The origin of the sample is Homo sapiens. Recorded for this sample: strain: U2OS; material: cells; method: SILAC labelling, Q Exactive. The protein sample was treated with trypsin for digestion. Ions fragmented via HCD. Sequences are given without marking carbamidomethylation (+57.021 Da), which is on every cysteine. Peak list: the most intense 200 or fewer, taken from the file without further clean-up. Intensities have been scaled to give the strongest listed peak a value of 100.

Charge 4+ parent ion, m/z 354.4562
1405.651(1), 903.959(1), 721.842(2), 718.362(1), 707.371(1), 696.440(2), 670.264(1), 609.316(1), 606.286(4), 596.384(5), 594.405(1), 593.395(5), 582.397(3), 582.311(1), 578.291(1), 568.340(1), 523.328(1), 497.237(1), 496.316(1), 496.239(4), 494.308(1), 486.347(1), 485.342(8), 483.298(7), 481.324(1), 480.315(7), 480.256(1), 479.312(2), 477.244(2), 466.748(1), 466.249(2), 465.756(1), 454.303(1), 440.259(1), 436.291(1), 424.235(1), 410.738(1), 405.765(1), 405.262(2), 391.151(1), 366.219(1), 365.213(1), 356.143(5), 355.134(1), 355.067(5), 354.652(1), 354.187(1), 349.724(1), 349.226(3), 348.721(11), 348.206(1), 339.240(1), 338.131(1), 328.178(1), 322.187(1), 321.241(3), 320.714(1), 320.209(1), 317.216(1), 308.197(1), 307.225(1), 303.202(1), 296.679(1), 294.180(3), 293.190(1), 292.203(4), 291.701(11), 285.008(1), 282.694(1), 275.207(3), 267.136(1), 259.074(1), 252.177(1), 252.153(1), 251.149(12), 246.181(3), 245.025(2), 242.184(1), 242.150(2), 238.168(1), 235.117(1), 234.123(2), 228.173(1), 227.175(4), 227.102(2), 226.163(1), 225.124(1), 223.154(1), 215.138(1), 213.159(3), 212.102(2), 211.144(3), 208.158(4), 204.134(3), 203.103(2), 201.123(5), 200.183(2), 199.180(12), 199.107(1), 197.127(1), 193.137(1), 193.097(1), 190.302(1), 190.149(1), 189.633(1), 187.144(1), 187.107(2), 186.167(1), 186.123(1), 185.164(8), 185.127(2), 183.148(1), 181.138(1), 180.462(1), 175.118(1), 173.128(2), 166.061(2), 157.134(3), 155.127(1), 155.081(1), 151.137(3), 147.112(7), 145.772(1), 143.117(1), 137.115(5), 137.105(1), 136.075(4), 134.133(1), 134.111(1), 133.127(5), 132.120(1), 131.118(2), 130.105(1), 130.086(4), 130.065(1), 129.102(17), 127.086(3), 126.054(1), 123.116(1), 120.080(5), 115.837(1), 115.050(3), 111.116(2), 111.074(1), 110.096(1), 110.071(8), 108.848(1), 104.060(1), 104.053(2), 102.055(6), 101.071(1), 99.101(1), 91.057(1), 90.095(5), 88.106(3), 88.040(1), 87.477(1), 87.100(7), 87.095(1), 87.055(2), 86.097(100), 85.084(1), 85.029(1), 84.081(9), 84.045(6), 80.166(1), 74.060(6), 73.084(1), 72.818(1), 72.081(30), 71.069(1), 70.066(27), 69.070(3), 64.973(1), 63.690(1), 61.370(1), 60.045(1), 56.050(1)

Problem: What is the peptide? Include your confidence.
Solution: LHPEELGGPPLKK
Assignment confidence: confident, 99%

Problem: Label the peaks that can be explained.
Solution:
- y1, 147.112
- y1(2+), 74.060
- y2, 275.207
- y4, 485.342
- y5, 582.397
- y5(2+), 291.701
- y6(2+), 320.209
- y7, 696.440
- y7(2+), 348.721
- y8(2+), 405.262
- b2, 251.149
- b3, 348.206
- b4, 477.244
- b5, 606.286
- y1-H2O, 129.102
- y1-NH3, 130.086
- a2, 223.154
- a5, 578.291
- internal GG-CO, 87.055
- internal GG, 115.050
- internal GP-CO, 127.086
- internal GP, 155.081
- internal PL-CO, 183.148
- internal PE-CO, 199.107
- internal PL, 211.144
- internal GGP, 212.102
- internal PE, 227.102
- internal HP, 235.117
- internal LK, 242.184
- internal PPL, 308.197
- internal PEE-H2O, 338.131
- internal PLK, 339.240
- internal PEE, 356.143
- internal PPLK, 436.291
- immonium P, 70.066
- immonium E-H2O, 84.045
- immonium K-NH3, 84.081
- immonium L/I, 86.097
- immonium E, 102.055
- immonium H, 110.071
- immonium P M+1, 71.069
- immonium K-NH3 M+1, 85.084
- immonium L/I M+1, 87.100
- immonium H M+1, 111.074
- y1-H2O M+1, 130.105
- b2 M+1, 252.153
- y5(2+) M+1, 292.203
- y6(2+) M+1, 320.714
- y7(2+) M+1, 349.226
- y8(2+) M+1, 405.765
- y4 M+1, 486.347

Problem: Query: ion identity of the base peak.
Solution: That peak, m/z 86.097, is immonium L/I: the immonium ion of leucine or isoleucine.